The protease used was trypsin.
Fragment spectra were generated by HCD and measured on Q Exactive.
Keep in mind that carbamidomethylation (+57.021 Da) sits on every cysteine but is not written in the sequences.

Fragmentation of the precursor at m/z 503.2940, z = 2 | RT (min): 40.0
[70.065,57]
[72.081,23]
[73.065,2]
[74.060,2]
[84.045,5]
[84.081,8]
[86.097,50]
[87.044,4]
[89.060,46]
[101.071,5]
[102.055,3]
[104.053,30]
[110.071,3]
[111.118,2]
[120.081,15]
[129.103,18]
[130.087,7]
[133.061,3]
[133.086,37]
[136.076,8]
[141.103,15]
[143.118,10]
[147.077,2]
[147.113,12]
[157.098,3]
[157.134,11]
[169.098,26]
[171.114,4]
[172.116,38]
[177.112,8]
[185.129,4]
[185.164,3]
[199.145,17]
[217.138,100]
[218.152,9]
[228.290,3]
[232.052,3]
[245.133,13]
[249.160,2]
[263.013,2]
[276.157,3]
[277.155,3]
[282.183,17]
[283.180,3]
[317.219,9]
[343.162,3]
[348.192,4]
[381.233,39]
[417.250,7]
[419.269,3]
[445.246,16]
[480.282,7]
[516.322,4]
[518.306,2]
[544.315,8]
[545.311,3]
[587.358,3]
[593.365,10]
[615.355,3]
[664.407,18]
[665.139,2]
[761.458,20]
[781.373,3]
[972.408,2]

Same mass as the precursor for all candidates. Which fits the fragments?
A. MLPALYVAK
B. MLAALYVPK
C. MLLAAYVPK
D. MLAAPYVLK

Candidate A. How many b and y ions match? 9 for A, 4 for B, 4 for C and 4 for D.

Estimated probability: 99%
Assigned peaks: [(217.138, "a2"), (70.065, "imm(P)"), (86.097, "imm(L/I)"), (381.233, "y7(2+)"), (104.053, "imm(M)"), (169.098, "int PA"), (72.081, "imm(V)"), (761.458, "y7"), (664.407, "y6"), (129.103, "y1-H2O"), (282.183, "int LPA"), (445.246, "int PALY"), (141.103, "int PA-CO"), (245.133, "b2"), (147.113, "y1"), (157.134, "int AL-CO"), (593.365, "y5"), (143.118, "int VA-CO"), (218.152, "y2"), (317.219, "y3"), (84.081, "imm(K-NH3)"), (544.315, "int PALYV"), (136.076, "imm(Y)"), (480.282, "y4"), (130.087, "y1-NH3"), (185.129, "int AL"), (348.192, "int ALY"), (171.114, "int VA"), (615.355, "int PALYVA"), (277.155, "int LY"), (249.160, "int LY-CO")]